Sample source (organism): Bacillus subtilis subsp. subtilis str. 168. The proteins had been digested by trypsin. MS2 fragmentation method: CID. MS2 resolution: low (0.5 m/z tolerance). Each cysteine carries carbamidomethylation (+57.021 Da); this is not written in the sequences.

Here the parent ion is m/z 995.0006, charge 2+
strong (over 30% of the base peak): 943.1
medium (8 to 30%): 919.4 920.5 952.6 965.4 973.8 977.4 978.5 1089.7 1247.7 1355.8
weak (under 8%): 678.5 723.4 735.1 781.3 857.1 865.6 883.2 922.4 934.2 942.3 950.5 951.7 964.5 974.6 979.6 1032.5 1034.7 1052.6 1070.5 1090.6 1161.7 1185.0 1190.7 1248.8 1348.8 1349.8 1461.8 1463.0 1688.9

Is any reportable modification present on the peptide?
No, none to report.

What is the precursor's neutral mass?
1987.987 Da, from (m/z − 1.00728) × 2.

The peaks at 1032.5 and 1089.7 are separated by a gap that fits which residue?
Subtraction gives 57.2, which matches the residue mass of glycine (G) (57.0).

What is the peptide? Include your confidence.
TQANILTGTGLPVSNDEMK
How sure: near certain, 99%

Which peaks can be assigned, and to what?
y6 723.4
y8 919.4
y8 13C 920.5
y9 1032.5
b11-H2O 1052.6
b11 1070.5
y10 1089.7
y11 1190.7
y12 1247.7
y13 1348.8
y13 13C 1349.8
y14 1461.8
y14 13C 1463.0
y16 1688.9

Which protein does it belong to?
SPbeta prophage-derived pesticidal crystal protein-like YokG (yokG, O32000), residues 34 to 52.

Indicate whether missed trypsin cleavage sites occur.
Count: 0.

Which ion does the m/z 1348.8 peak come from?
The annotation at m/z 1348.8 is y13, which stands for the last 13 residues (TGTGLPVSNDEMK), charge 1+.

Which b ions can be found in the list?
b11.